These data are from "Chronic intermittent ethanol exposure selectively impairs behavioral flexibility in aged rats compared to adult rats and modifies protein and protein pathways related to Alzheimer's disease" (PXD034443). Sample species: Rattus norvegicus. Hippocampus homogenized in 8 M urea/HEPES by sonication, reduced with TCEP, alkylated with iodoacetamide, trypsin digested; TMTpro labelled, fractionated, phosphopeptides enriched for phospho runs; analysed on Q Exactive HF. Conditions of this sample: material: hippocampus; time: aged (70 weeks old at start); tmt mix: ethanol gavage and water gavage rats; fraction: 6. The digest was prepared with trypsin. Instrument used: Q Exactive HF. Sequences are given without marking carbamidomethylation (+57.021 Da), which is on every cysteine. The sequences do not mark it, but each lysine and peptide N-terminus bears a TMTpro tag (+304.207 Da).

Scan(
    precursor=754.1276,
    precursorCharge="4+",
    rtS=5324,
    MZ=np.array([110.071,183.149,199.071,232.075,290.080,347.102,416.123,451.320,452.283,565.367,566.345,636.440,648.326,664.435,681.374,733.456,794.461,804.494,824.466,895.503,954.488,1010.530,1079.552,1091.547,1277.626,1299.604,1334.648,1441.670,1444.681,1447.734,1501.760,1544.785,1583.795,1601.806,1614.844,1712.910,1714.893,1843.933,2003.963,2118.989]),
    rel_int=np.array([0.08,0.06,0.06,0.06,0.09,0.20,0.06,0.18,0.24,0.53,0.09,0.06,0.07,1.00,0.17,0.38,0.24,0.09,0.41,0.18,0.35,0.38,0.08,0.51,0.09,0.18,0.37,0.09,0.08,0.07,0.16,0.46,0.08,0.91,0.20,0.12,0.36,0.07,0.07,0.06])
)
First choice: FLVCADCEIGPIGWHCLDDK
Certainty: very strong, 99%
Formula: C121[13C]14H207N29[15N]4O38S3 | Monoisotopic mass: 3012.4793 Da | Error: +0.7 ppm | Matched intensity: 84% | Bond coverage: 19 of 19
Fragment matches: 451.320 y1+, 566.345 y2+, 681.374 y3+, 794.461 y4+, 954.488 y5+, 1091.547 y6+, 1277.626 y7+, 1334.648 y8+, 1447.734 y9+, 1544.785 y10+, 1601.806 y11+, 1714.893 y12+, 1843.933 y13+, 2003.963 y14+, 2118.989 y15+, 452.283 b1+, 565.367 b2+, 664.435 b3+, 824.466 b4+, 895.503 b5+, 1010.530 b6+, 1299.604 b8+, 1583.795 y11-H2O+, 636.440 a3+, 232.075 internal-CA, 290.080 internal-CE, 347.102 internal-CAD, 110.071 H immonium